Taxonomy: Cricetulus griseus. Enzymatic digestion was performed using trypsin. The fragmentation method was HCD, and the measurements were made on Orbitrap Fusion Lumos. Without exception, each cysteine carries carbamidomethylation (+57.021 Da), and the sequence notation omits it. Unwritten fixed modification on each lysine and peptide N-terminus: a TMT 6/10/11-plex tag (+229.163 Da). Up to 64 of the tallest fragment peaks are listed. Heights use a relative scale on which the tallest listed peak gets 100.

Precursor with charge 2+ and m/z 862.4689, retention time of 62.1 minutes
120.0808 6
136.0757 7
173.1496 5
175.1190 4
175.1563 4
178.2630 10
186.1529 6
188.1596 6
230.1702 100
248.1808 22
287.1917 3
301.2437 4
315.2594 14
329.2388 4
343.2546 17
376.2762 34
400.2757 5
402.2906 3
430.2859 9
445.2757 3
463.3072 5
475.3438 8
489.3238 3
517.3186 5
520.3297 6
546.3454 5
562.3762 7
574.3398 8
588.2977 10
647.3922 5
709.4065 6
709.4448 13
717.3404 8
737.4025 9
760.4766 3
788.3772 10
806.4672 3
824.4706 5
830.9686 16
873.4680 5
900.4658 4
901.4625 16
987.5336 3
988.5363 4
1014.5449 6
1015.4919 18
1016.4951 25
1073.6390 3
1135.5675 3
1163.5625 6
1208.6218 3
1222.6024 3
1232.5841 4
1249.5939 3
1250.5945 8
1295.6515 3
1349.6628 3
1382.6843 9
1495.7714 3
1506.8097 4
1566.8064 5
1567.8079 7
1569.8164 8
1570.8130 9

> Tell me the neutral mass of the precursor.
1722.923 Da, from (m/z − 1.00728) × 2.

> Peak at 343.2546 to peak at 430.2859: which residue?
The gap equals 87.0313 and corresponds to serine (S), which has a residue mass of 87.0320.

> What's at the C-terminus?
Lysine, K.

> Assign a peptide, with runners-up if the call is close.
LSSGYYDFSVK
Est. probability: 99%

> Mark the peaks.
120.08 immonium F, 136.08 immonium Y, 230.17 intact tag, 315.26 a1, 343.25 b1, 376.28 y1, 402.29 a2, 430.29 b2, 475.34 y2, 489.32 a3, 517.32 b3, 546.35 a4, 562.38 y3, 574.34 b4, 709.41 a5, 709.44 y4, 737.40 b5, 806.47 y5-H2O, 824.47 y5, 900.47 b6, 987.53 y6, 1015.49 b7, 1249.59 b9

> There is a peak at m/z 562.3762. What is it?
The signal at m/z 562.3762 is annotated y3: the last 3 residues (SVK), charge 1+.

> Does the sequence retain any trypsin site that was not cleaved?
There are none.